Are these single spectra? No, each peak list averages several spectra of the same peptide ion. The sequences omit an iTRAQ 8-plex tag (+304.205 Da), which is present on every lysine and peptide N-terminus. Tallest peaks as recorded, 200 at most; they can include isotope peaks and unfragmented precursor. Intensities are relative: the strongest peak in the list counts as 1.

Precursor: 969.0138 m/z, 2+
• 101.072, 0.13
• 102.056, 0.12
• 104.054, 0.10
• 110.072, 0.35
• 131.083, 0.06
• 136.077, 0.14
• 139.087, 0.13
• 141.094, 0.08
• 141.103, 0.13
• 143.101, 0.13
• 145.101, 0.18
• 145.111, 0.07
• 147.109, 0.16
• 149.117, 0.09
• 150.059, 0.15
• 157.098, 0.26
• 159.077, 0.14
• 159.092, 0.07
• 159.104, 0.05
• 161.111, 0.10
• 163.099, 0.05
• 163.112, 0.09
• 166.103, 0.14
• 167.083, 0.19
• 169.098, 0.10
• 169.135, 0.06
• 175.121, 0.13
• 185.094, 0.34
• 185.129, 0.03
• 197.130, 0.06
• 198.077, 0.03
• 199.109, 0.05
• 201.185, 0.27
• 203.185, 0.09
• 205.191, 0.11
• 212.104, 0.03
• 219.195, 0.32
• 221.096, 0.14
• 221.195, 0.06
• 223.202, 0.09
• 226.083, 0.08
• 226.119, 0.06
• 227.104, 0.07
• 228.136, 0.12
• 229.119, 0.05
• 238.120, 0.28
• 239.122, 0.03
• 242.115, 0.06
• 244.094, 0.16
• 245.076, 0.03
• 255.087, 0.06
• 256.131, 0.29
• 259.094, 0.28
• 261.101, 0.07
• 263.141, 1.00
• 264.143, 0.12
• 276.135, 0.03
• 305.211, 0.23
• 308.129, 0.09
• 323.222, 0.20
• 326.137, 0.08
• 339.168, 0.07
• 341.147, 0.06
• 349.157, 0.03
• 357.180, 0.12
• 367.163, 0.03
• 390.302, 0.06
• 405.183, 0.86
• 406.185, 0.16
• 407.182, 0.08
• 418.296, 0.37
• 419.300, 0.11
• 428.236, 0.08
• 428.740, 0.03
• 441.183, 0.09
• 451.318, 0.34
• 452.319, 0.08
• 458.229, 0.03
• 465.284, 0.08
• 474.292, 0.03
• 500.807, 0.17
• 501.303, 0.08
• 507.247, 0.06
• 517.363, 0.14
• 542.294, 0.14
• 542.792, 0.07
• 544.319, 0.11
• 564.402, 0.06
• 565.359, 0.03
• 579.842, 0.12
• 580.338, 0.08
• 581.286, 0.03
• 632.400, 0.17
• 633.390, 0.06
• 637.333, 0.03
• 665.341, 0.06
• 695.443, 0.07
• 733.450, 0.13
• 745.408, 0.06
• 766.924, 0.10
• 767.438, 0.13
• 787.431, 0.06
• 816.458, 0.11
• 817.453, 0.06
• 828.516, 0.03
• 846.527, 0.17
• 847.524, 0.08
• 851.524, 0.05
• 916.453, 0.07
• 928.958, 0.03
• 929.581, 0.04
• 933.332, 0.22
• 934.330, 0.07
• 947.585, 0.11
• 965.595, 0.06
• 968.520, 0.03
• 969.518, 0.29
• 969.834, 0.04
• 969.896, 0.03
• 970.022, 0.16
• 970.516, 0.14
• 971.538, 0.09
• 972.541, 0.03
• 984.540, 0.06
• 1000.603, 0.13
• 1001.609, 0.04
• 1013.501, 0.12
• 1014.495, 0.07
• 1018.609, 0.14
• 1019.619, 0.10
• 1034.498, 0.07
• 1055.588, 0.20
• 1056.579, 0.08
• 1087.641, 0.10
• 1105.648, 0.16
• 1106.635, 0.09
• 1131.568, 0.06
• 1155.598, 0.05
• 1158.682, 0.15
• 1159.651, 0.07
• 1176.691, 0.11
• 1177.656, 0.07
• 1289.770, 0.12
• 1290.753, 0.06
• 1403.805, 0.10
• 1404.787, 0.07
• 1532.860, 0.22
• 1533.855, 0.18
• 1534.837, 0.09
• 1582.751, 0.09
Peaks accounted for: y_1 +M = 150.059 | y_2 +A = 221.096 | y_3 +S = 308.129 | y_4 +P = 405.183 | b_1 +I = 418.296 | b_2 +V = 517.363 | b_3 +D = 632.400 | b_4 +T = 733.450 | b_5 +L = 846.527 | b_6 +T = 947.585 | b_7 +A = 1018.609 | b_8 +S = 1105.648 | b_9 +A = 1176.691 | b_10 +L = 1289.770 | b_11 +N = 1403.805 | b_12 +E = 1532.860 | b_5-18 = 828.516 | b_6-18 = 929.581 | b_7-18 = 1000.603 | b_8-18 = 1087.641 | b_9-18 = 1158.682 | a_1 = 390.302 | internal PSA-18 = 238.120 | internal PSA = 256.131 | internal LNE-18 = 339.168 | internal NEP = 341.147 | internal LNE = 357.180 | imm(E) = 102.056 | imm(M) = 104.054 | tag ion = 305.211 | internal PSA-18 isotope = 239.122 | y_4 isotope = 406.185 | y_4 2nd isotope = 407.182 | b_1 isotope = 419.300 | b_5 isotope = 847.524 | b_7-18 isotope = 1001.609 | b_7 isotope = 1019.619 | b_8 isotope = 1106.635 | b_10 isotope = 1290.753 | b_11 isotope = 1404.787 | b_12 isotope = 1533.855 | b_12 2nd isotope = 1534.837
Likeliest peptide: IVDTLTASALNEPSAM 99%
Modified residues: only the fixed ones
Explained intensity: 34%
From protein: Malonyl CoA-acyl carrier protein transacylase (fabD, P0AAI9)
Protein positions: 288-303
Protein's organism: Escherichia coli

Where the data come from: Source organism: Escherichia coli. Dissociation method: HCD.